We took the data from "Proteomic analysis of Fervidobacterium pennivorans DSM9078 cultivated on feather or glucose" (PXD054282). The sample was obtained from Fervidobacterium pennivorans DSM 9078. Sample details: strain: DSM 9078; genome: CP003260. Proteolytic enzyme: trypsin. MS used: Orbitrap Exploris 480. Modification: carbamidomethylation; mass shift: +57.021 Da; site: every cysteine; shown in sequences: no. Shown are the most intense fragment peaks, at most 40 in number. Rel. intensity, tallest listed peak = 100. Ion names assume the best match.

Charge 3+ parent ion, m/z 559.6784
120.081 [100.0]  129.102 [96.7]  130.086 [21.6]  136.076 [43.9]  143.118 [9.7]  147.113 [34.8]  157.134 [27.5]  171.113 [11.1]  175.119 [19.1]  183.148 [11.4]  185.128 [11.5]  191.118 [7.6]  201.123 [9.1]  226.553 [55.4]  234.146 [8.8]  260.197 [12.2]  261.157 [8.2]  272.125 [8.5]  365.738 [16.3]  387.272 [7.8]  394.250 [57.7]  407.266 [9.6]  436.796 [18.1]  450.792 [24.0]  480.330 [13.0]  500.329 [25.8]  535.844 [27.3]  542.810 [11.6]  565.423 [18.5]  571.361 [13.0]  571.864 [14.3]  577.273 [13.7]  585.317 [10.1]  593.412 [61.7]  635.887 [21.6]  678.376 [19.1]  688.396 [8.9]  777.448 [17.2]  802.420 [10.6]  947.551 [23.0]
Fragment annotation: 147.11 y1 | 260.20 y2 | 407.27 y3 | 678.38 y6 | 777.45 y7 | 947.55 y9 | 542.81 y10++ | 480.33 b4 | 593.41 b5 | 365.74 b6++ | 394.25 b7++ | 450.79 b8++ | 500.33 b9++ | 535.84 b10++ | 571.36 b11++ | 635.89 b12++ | 129.10 y1-H2O | 130.09 y1-NH3 | 175.12 b3-H2O++ | 143.12 internal-GL-CO | 171.11 internal-GL | 261.16 internal-FL | 272.13 internal-AAE | 120.08 imm. F | 571.86 b11++ M+1
Plausible peptides:
- RPILLHGLVAAEFLK, confident, 99%
Modifications: none
Calculated mass: 1676.0137 Da
Protein's organism: Fervidobacterium pennivorans
Order not shown by the fragments: R1-L4